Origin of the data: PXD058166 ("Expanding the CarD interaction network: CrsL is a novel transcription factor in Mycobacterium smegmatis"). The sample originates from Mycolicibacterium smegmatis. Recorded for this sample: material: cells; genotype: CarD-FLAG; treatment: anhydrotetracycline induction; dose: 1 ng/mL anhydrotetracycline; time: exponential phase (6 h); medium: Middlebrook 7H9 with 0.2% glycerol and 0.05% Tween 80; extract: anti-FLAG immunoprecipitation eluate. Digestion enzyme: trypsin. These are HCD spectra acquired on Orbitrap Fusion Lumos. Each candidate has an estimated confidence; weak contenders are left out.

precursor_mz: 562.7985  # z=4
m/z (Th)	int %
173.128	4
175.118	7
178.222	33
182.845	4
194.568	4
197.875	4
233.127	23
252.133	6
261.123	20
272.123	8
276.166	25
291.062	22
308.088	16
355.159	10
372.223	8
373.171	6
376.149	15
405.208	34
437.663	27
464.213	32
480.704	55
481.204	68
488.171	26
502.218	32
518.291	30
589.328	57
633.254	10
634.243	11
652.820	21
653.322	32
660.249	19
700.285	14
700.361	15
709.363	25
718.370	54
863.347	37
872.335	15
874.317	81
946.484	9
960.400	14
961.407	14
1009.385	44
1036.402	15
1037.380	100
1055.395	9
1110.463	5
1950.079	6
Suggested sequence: VGDTVVYPHHGAALIEAIETR (prob. 99%)
Modifications: none; Formula: C100H158N28O31; Calculated mass: 2247.1648 Da; Mass error: +0.1 ppm; Intensity explained: 29%; Source protein: RNA polymerase-binding transcription factor CarD (carD, A0R561); Measured neutral mass: 2247.165 Da; Residues whose order the peaks leave open: V1-D3, V5-A13
Fragment annotation: 175.118 y1 | 272.123 b3 | 276.166 y2 | 355.159 b4-H2O | 373.171 b4 | 405.208 y3 | 518.291 y4 | 589.328 y5 | 652.820 b13++ | 653.322 b13++ isotope | 700.361 y6-H2O | 709.363 b14++ | 718.370 y6